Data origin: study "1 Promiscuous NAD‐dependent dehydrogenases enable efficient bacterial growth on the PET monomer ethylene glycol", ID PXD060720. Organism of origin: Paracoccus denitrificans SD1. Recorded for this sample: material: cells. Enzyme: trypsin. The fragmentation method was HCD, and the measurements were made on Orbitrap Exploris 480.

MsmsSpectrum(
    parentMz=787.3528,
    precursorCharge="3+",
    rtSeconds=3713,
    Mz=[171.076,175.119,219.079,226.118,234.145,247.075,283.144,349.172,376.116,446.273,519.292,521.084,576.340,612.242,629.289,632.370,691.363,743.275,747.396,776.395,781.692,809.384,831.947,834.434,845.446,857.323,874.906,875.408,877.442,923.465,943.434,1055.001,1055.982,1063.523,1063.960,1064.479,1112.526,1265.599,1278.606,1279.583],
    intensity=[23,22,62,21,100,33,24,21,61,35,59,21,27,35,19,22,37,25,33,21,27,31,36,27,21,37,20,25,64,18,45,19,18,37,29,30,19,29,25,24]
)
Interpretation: DMEVHMGGPQGGTWWDKVDSK - confident
PTMs: none
Elemental formula: C102H150N28O33S2
Monoisotopic mass: 2359.0362 Da
Error: +0.2 ppm
Species: Paracoccus denitrificans
Residues the ladder does not order: D1-M2, P9-Q10, G11-T13, K17-V18, S20-K21
Fragment assignments:
a2 219.079
int. PQ 226.118
y2 234.145
b2 247.075
y3 349.172
b3 376.116
y5 576.340
b5 612.242
y6 691.363
b6 743.275
y15++ 809.384
b8 857.323
y16++ 874.906
y16++ isotope 875.408
y7 877.442
y17++ 943.434
y8 1063.523
b19++ 1063.960
y11 1278.606